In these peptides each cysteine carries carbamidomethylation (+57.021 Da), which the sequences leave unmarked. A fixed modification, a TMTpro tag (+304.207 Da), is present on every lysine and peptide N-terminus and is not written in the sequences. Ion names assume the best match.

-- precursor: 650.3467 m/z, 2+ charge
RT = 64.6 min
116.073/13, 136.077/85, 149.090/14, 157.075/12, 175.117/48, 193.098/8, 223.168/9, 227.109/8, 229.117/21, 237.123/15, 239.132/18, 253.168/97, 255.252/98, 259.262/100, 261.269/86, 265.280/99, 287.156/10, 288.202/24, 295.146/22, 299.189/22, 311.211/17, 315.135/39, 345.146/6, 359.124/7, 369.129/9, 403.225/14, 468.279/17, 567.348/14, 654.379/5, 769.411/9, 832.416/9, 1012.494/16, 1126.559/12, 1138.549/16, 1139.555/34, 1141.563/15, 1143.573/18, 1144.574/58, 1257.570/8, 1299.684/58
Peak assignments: 175.117: y1 | 288.202: y2 | 403.225: y3 | 832.416: y7 | 468.279: b1 | 567.348: b2 | 654.379: b3 | 1012.494: b6 | 1299.684: p | 136.077: immonium Y
Interpretation: YVSNEDLR
Reliability: high, 99%
Formula: C50[13C]7H91N13[15N]2O19
Monoisotopic mass: 1298.6791 Da
Mass error: -0.2 ppm
Explained intensity: 24%
Observed mass: 1298.679 Da
Specificity: one end was not made by the enzyme

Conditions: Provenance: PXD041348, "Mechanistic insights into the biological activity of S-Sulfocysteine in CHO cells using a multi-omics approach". Source species: Cricetulus griseus. Sample conditions: run type: fraction series; strain: CHO-K1 GS; material: cells; extract: tryptic peptides, high pH reversed-phase fraction; fraction: fraction 1. The digest was prepared with trypsin. Which instrument? timsTOF Pro.